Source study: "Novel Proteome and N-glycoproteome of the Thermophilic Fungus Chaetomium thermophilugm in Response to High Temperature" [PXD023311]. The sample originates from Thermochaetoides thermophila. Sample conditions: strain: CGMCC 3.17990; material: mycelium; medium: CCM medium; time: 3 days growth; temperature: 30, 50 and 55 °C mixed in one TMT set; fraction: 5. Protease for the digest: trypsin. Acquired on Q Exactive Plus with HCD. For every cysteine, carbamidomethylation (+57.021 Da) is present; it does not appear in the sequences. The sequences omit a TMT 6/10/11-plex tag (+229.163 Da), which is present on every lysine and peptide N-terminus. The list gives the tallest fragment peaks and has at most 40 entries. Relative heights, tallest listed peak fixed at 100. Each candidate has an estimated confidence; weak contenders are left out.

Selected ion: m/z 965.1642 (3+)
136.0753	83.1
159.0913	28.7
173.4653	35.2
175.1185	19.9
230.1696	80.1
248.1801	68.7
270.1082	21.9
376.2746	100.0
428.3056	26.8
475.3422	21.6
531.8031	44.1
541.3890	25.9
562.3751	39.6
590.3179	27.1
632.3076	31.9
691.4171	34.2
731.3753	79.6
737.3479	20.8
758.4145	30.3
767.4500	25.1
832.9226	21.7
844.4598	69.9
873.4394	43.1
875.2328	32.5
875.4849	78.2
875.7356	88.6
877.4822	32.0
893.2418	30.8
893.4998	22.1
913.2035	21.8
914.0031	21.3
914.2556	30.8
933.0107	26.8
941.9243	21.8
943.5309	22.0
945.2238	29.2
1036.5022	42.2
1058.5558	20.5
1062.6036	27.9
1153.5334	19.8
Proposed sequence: KLCSDPTQM[Oxidation]EFWEYLDK (0.90)
Modified residues: oxidation on M9
Chemical formula: C122[13C]12H204N25[15N]3O38S2
Monoisotopic mass: 2892.4646 Da
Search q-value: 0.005
Protein: Globin-sensor domain-containing protein (CTHT_0003760, G0RZQ1)
Measured neutral mass: 2892.471 Da
Annotated peaks: 376.2746 is y1; 767.4500 is y4; 1062.6036 is b5; 531.8031 is b5^2; 832.9226 is b10^2; 136.0753 is Y immonium; 159.0913 is W immonium; 230.1696 is whole tag